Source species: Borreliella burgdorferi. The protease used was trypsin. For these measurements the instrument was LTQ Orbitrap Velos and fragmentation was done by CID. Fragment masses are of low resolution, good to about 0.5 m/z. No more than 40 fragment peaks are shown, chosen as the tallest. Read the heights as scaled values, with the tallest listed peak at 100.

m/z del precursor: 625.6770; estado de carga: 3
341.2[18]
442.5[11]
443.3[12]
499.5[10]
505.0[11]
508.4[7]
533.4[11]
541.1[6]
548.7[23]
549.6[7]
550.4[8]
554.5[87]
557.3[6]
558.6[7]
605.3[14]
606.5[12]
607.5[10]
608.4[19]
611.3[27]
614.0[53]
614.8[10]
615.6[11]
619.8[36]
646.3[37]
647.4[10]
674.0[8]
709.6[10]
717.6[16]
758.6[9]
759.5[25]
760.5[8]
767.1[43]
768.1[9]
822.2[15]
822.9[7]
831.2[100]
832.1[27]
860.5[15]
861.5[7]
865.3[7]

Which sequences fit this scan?
1. TIKVDKDNTTIINTGNK (confidence 0.99)

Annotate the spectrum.
ion	m/z
y(5)	533.4
y(6)	646.3
y(7)	759.5
y(8)	860.5
y(13)++	717.6
y(14)++	767.1
y(15)++	831.2
y(15)+++	554.5
b(5)	557.3
b(9)++	508.4
b(11)++	615.6
b(16)++	865.3
b(9)-H2O++	499.5
b(4) or b(12)-H2O+++	442.5
precursor-H2O+++	619.8
y(6) M+1	647.4
y(7) M+1	760.5
y(8) M+1	861.5